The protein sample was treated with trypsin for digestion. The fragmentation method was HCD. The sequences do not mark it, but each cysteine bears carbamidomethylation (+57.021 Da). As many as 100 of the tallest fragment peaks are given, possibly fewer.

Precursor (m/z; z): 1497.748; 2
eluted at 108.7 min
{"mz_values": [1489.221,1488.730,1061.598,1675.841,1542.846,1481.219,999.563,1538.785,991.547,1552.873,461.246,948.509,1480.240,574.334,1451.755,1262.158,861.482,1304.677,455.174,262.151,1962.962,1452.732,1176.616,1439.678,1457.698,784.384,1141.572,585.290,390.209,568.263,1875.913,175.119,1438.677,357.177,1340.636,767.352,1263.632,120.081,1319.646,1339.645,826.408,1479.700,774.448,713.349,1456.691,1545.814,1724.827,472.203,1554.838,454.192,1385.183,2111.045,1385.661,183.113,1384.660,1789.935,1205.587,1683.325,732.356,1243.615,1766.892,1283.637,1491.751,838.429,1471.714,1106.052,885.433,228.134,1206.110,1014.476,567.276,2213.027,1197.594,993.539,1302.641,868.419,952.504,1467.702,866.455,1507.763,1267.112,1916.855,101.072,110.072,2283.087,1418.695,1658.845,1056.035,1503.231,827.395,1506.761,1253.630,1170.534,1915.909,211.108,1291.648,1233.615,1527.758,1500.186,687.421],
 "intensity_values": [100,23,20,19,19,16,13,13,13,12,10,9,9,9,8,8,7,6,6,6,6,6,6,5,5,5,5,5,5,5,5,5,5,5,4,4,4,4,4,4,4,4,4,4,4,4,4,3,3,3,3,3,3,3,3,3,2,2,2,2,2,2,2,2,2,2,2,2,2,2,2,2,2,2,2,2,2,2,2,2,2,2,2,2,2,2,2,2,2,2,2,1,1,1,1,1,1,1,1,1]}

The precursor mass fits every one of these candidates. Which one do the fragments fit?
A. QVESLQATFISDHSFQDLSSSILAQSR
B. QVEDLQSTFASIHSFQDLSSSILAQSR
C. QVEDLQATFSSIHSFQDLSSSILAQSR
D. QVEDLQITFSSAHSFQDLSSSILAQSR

C, QVEDLQATFSSIHSFQDLSSSILAQSR.

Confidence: high, 99%
Interpreted peaks:
1489.221 → precursor-NH3^2
1488.730 → precursor-H2O^2
1061.598 → y(10)
1675.841 → y(15)
1538.785 → y(14)
461.246 → y(4)
948.509 → y(9)
574.334 → y(5)
1451.755 → y(13)
1262.158 → y(23)^2
861.482 → y(8)
1304.677 → y(12)
455.174 → b(4)-NH3
262.151 → y(2)
1962.962 → y(18)
1176.616 → y(11)
1439.678 → b(13)-NH3
1457.698 → b(13) iso1
784.384 → b(7)
1141.572 → y(21)^2
585.290 → b(5)
390.209 → y(3)
568.263 → b(5)-NH3
175.119 → y(1)
1438.677 → b(13)-H2O
357.177 → b(3)
767.352 → b(7)-NH3
120.081 → Imm-F
1319.646 → b(12)
774.448 → y(7)
713.349 → b(6)
1456.691 → b(13)
472.203 → b(4)
454.192 → b(4)-H2O
1205.587 → y(22)^2
838.429 → y(15)^2
1106.052 → y(20)^2
885.433 → b(8)
228.134 → b(2)
1014.476 → b(9)-H2O
567.276 → b(5)-H2O
1302.641 → b(12)-NH3
1916.855 → b(17)-NH3
101.072 → a(1)
110.072 → Imm-H
1253.630 → y(23)-NH3^2
1915.909 → b(17)-H2O
211.108 → b(2)-NH3
1291.648 → a(12)
687.421 → y(6)